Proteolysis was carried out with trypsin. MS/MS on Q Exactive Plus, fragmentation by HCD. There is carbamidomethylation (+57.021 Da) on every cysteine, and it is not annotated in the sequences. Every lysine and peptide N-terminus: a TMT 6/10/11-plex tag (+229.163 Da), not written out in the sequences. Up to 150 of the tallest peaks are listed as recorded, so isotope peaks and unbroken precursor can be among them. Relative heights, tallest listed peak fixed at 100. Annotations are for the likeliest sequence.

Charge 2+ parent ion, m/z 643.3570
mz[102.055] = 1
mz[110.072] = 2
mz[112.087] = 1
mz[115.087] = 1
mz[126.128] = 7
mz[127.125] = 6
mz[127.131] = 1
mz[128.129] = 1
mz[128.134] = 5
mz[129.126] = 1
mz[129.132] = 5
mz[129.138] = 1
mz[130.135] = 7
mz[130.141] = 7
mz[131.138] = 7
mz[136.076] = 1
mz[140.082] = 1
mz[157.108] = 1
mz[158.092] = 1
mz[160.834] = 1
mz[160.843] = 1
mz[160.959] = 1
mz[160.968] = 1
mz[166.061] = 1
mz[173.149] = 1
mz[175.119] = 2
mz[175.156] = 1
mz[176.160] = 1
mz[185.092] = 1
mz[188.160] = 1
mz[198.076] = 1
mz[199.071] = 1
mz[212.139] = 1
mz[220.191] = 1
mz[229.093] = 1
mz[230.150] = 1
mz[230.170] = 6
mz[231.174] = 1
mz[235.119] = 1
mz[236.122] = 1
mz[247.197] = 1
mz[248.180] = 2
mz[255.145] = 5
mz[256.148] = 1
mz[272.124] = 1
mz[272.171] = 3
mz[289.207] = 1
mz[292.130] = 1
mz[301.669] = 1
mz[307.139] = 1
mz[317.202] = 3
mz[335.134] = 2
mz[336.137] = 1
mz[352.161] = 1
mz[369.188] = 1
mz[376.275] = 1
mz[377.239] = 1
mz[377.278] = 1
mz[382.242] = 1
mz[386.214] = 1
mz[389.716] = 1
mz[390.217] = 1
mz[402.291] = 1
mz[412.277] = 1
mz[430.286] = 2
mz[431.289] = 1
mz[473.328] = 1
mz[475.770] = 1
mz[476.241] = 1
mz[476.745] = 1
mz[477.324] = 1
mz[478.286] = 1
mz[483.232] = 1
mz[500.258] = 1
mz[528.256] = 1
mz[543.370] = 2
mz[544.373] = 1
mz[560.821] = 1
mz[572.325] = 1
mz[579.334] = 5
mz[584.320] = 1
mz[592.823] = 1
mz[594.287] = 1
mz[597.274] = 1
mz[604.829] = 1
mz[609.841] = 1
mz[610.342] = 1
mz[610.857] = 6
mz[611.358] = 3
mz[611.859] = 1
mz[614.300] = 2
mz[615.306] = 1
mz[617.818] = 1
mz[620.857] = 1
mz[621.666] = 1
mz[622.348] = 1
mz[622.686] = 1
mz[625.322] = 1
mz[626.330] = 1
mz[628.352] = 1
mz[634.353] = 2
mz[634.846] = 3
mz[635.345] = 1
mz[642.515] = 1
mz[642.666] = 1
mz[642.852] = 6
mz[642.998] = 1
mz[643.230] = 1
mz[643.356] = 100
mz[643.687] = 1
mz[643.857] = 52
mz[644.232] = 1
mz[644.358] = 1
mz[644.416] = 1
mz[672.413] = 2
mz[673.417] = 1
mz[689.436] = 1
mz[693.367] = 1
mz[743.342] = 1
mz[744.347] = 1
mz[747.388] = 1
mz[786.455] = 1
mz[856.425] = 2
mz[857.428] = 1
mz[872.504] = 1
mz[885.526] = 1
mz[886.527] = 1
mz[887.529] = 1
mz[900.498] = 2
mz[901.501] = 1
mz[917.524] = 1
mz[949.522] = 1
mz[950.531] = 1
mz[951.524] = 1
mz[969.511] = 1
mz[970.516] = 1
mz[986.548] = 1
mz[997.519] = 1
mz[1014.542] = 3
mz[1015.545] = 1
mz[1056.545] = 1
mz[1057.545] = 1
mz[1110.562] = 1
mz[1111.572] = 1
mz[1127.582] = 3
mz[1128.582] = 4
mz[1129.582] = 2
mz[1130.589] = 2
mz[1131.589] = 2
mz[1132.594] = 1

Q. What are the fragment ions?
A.
ion	m/z
p++	643.356
p++ 13C	643.857
reporter	126.128
reporter	130.141
reporter	131.138
reporter	130.135
intact tag	230.170
reporter	127.125
reporter	128.134
y2-NH3	255.145
reporter	129.132
b1	317.202
p-NH3++	634.846
y2	272.171
b7	1014.542
b2	430.286
y1	175.119
y5	614.300
b4	672.413
b3	543.370
y7	856.425
p-H2O++	634.353
b6	900.498
y8	969.511
p-NH3++ 13C	635.345
y6	743.342
y3-NH3	369.188
b5	786.455
b7 13C	1015.545
a1	289.207
a2	402.291
y1-NH3	158.092
imm(R-NH3)	112.087
y7 13C	857.428
b4 13C	673.417
b7-NH3	997.519
reporter	129.138
y8 13C	970.516
intact tag 13C	231.174
a7	986.548
y2-NH3 13C	256.148
p++ 13C2	644.358
reporter	127.131
b3 13C	544.373
y3	386.214
b6 13C	901.501
reporter	128.129
y4-NH3	483.232
y5-NH3	597.274
y4	500.258
y6 13C	744.347
b2 13C	431.289
y1-H2O	157.108
y5 13C	615.306
a4	644.416
reporter	129.126
a6	872.504
internal-NN	229.093
b2-H2O	412.277
imm(E)	102.055

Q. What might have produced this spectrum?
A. SILENNNPR (confidence 0.99)

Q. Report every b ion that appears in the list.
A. b1, b2, b3, b4, b5, b6 and b7.